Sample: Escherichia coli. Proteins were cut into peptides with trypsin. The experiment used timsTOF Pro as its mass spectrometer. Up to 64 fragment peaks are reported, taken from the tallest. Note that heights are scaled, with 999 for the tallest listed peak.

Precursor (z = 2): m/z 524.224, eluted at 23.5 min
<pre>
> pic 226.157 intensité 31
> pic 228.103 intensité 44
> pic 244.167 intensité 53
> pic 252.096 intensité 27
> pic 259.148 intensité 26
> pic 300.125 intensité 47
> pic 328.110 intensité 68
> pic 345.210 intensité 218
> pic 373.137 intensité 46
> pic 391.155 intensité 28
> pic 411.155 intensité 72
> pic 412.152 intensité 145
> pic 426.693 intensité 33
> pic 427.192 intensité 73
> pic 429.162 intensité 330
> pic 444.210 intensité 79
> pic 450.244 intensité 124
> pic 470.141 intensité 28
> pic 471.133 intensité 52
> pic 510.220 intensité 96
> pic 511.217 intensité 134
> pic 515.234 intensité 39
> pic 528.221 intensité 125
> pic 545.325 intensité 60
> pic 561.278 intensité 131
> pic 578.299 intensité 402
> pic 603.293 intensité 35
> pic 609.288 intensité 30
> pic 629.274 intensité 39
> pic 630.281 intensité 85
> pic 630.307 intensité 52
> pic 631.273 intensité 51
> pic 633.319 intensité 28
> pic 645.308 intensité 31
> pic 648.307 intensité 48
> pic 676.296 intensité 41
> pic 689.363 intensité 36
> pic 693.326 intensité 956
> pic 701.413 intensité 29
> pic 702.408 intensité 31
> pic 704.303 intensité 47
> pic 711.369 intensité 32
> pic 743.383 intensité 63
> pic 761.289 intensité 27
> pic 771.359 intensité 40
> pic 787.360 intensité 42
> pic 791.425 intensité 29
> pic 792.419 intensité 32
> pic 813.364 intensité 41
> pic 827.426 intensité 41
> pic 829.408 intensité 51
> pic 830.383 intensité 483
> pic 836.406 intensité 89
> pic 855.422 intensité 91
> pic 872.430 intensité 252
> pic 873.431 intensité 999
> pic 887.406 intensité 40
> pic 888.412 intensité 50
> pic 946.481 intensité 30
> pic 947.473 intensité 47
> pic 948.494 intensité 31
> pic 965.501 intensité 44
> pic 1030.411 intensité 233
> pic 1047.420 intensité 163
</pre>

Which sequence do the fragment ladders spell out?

Precursor: m/z 524.224; charge: 2+; neutral mass: 1046.433 Da.

y ladder as read from the C-terminus, with water plus a proton (19.018) as the base:
y? 450.244: +431.226 = a gap, left open
y? 578.299: +128.055 = Q
y? 693.326: +115.027 = D
y? 830.383: +137.057 = H
y? 887.406: +57.023 = G
End of the y ladder to MH+: 160.03 = C(+57.02)

Combined: C[Carbamidomethyl]GHDQ[431.226]. These steps give only the mass of each gap.

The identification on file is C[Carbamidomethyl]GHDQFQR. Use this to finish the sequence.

- FQR: calculated 431.228, observed 431.226
The whole peptide comes to 1046.435 Da, against 1046.433 measured.

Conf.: almost certain
Matched peaks: 450.244 = y3, 578.299 = y4, 693.326 = y5, 830.383 = y6, 887.406 = y7, 444.210 = y7(2+), 470.141 = b4, 373.137 = b6(2+), 561.278 = y4-NH3, 676.296 = y5-NH3, 813.364 = y6-NH3